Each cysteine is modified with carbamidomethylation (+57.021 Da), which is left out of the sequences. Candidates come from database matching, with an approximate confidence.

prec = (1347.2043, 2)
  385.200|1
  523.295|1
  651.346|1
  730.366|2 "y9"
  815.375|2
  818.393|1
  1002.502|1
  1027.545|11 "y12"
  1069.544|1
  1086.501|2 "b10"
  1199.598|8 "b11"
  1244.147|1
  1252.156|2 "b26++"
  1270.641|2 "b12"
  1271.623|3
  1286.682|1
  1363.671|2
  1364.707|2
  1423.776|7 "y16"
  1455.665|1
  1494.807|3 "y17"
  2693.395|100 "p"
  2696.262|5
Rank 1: REEEEAATAVIAPSLVPLSPGAGASVTA
P(correct): 60%
Neutral mass: 2692.394 Da

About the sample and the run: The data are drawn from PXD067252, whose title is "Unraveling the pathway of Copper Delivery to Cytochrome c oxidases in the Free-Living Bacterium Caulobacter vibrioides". The sample was prepared from Caulobacter vibrioides NA1000. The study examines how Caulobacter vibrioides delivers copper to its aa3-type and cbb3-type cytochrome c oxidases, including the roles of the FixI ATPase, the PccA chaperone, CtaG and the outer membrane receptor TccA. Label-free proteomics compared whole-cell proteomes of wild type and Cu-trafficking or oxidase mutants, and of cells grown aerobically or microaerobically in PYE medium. Digestion: trypsin. Acquisition instrument: timsTOF Pro.